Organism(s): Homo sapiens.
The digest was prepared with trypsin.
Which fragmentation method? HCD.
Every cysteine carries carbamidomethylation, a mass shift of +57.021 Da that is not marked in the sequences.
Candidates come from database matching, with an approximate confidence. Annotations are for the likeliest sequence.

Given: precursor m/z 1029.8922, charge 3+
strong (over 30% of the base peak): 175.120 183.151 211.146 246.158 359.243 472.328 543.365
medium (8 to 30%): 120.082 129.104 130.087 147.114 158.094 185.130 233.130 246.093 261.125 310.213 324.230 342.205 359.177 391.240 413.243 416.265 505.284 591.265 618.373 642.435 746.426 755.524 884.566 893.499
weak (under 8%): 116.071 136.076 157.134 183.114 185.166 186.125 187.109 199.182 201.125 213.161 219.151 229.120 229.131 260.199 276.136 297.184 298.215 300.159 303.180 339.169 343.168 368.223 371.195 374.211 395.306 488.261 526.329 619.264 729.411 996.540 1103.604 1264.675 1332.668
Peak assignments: y1 at 147.114 | y2 at 260.199 | y3 at 391.240 | y4 at 505.284 | y5 at 618.373 | y6 at 746.426 | y7 at 893.499 | y11 at 1264.675 | b2 at 229.120 | b3 at 342.205 | b5 at 526.329 | b10 at 996.540 | y1-H2O at 129.104 | y1-NH3 at 130.087 | y3-NH3 at 374.211 | y4-NH3 at 488.261 | a2 at 201.125 | internal LLA at 298.215 | internal INM at 359.177 | internal GVDV at 371.195 | internal DLLA at 413.243 | immonium F at 120.082
Best candidate: LDLLAQAGVDVVVLDSSQGNSIFQINMIK
ID confidence: high
Runners-up: -
PTMs: none
Monoisotopic mass: 3086.6322 Da
Mass error: +7.3 ppm
Explained intensity: 26%
Source protein: Inosine-5'-monophosphate dehydrogenase 2 (IMPDH2, P12268)
Location: 260-288
Measured neutral mass: 3086.655 Da
Order not fixed by the main ion series: L1-D2, L4-A5, Q6-D10, V11-Q18, G19-I22